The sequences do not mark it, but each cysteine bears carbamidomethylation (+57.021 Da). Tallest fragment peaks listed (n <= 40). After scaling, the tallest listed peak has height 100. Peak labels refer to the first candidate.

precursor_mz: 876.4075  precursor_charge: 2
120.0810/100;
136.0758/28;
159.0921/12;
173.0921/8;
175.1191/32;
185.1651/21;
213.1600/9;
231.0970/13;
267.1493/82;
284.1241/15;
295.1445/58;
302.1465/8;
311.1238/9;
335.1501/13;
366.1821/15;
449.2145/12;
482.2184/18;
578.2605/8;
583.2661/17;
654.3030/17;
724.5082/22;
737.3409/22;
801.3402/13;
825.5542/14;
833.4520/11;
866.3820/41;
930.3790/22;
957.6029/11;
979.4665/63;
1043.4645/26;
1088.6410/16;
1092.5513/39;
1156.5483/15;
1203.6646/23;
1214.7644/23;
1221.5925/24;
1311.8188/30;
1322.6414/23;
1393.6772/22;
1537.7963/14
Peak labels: 175.12 = y1 +R | 335.15 = y2 +C | 482.22 = y3 +F | 583.27 = y4 +T | 654.30 = y5 +A | 801.34 = y6 +M(+15.99) | 930.38 = y7 +E | 1043.46 = y8 +L | 1156.55 = y9 +I | 295.14 = b2 +FF | 366.18 = b3 +A | 737.34 = y6-CH4SO | 866.38 = y7-CH4SO | 979.47 = y8-CH4SO | 1092.55 = y9-CH4SO | 1221.59 = y10-CH4SO | 1322.64 = y11-CH4SO | 1393.68 = y12-CH4SO | 449.21 = b4-H2O | 578.26 = b5-H2O | 267.15 = a2 | 173.09 = internal-AT | 231.10 = internal-TE | 120.08 = Imm-F
Hits:
  FFATEILEM(+15.99)ATFCR	high
Calculated monoisotopic mass: 1750.8059 Da
Precursor error: -3.1 ppm
Explained intensity: 73%
Cleavages seen: 11 of 13
Observed mass: 1750.800 Da
Order taken from the database: T4-E5

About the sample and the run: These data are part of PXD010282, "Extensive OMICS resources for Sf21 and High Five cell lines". Species listed for the study: Spodoptera frugiperda and Trichoplusia ni. Sample details: strain: Sf21; material: cells; extract: tryptic peptides, high pH reversed-phase prefractionated; method: MaxQuant Andromeda peak list, HCD FTMS. Peptides were generated by digestion with trypsin. Fragment peaks have been charge-reduced to 1+ wherever their charge could be determined.